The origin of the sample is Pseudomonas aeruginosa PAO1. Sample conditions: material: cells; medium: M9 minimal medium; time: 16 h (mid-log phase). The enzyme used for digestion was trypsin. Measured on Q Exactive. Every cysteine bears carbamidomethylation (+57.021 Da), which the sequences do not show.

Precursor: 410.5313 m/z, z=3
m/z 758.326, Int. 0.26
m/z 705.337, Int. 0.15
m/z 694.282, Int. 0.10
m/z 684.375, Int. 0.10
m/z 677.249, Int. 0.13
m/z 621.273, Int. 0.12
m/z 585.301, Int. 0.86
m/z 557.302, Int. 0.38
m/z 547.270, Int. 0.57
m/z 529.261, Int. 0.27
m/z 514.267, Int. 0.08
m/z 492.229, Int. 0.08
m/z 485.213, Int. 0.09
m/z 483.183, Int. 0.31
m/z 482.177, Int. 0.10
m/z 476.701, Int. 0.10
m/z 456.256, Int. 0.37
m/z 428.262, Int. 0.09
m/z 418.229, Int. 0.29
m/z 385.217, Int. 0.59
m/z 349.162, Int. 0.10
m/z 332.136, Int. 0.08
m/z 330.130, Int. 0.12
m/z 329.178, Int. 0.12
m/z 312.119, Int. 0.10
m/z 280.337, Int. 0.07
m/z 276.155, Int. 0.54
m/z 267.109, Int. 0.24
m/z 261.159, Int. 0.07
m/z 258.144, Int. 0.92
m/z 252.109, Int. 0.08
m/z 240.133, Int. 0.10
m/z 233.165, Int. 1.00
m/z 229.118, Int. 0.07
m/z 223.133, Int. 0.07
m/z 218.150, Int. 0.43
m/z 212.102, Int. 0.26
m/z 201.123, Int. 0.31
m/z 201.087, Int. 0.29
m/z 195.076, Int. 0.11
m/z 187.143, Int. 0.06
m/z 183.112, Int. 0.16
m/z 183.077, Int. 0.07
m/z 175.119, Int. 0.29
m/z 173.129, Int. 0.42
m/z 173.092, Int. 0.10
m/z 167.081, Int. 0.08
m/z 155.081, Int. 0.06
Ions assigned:
233.165 → a2
258.144 → y2-H2O
261.159 → b2
276.155 → y2
349.162 → internal-PNH
476.701 → y8-NH3++
483.183 → internal-HETD
485.213 → y8++
492.229 → y4
621.273 → y5
694.282 → internal-PNHETD
758.326 → y6
ID: LFPNHETDEK (confident)
Modifications: none | Calculated mass: 1228.5724 Da | Share of listed intensity explained: 32% | Bonds covered: 5 of 9 | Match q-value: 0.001 | Residues the ladder does not order: L1-F2, P3-N4, T7-D8, E9-K10
Probable co-eluting peptide: RVEAEVEAEAK (3+), giving y2 218.150, b3 385.217, y4 418.229, b4 456.256, y5 547.270, b5 585.301